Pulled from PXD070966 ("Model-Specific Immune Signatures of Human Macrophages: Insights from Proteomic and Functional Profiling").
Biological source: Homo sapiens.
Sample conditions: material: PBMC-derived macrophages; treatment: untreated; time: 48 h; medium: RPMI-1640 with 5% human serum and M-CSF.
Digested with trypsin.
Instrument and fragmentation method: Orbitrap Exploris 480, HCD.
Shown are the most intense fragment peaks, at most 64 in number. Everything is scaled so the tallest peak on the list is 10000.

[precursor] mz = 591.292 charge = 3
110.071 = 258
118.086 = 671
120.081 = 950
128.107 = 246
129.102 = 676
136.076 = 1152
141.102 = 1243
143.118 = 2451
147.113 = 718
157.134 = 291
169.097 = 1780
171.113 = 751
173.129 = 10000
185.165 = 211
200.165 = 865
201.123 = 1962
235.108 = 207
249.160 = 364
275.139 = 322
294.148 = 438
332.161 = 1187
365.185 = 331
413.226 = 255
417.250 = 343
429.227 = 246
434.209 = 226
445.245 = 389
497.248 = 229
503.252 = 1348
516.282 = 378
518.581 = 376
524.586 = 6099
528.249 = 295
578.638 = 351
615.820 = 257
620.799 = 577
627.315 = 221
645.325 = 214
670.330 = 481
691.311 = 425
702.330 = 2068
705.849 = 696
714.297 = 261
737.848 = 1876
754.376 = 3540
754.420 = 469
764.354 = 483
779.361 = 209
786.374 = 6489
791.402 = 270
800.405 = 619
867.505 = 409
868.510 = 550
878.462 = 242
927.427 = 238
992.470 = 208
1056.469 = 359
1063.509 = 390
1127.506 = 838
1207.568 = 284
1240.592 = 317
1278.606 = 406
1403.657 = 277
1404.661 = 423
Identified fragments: 147.113 is y1 +K | 294.148 is y2 +M(ox) | 365.185 is y3 +A | 528.249 is y4 +Y | 691.311 is y5 +Y | 1056.469 is y8 +E(na)TL | 1127.506 is y9 +A | 1240.592 is y10 +L | 620.799 is y10^2 | 1403.657 is y11 +Y | 702.330 is y11^2 | 737.848 is y12^2 +A | 786.374 is y13^2 +P | 524.586 is y13^3 | 201.123 is b2 +SI | 129.102 is y1-18 | 627.315 is y5-64 | 992.470 is y8-64 | 1063.509 is y9-64 | 670.330 is y11-64^2 | 705.849 is y12-64^2 | 754.376 is y13-64^2 | 173.129 is a2 | 141.102 is internal-PA-28 | 169.097 is internal-PA | 235.108 is internal-AY | 332.161 is internal-PAY | 445.245 is internal-IPAY | 516.282 is internal-PAYLA | 136.076 is Imm-Y | 1404.661 is y11+i
Candidates, best first:
  SIPAYLAETLYYAM(ox)K and a sodium ion in place of a proton (+21.982 Da), position not fixed by the fragments - fairly confident
Protein: Annexin A5 (ANXA5, P08758)
Position in protein: 246-260
Measured neutral mass: 1770.854 Da